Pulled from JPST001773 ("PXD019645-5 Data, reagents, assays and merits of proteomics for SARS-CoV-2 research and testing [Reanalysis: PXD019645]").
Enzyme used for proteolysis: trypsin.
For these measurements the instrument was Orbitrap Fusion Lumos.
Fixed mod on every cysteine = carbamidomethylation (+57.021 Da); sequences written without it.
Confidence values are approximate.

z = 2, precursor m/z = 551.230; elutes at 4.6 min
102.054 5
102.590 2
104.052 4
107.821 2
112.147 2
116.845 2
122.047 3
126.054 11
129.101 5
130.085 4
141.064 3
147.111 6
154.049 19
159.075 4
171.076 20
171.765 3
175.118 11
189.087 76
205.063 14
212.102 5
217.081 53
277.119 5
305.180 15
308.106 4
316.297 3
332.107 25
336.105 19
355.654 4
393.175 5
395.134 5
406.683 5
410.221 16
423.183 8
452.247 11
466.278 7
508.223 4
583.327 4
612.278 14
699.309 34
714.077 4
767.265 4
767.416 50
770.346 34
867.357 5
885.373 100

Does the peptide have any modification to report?
The answer is no.

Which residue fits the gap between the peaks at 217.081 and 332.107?
The gap equals 115.026 and corresponds to aspartate (D), which has a residue mass of 115.027.

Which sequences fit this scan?
SEDASCFSAK
Estimated probability: 99%

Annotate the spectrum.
[(102.05, "E immonium"), (129.10, "y(1)-H2O"), (130.09, "y(1)-NH3"), (141.06, "int. AS-H2O"), (147.11, "y(1)"), (159.08, "int. AS"), (189.09, "a(2)"), (217.08, "b(2)"), (305.18, "y(3)"), (308.11, "int. CF"), (332.11, "b(3)"), (395.13, "int. SCF"), (452.25, "y(4)"), (612.28, "y(5)"), (699.31, "y(6)"), (770.35, "y(7)"), (867.36, "y(8)-H2O"), (885.37, "y(8)")]

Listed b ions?
b2 and b3.

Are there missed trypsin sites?
No missed sites.

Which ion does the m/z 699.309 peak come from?
The ion observed at m/z 699.309 is y(6). It represents the last 6 residues (SCFSAK), charge 1+.

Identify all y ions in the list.
y1, y3, y4, y5, y6, y7 and y8.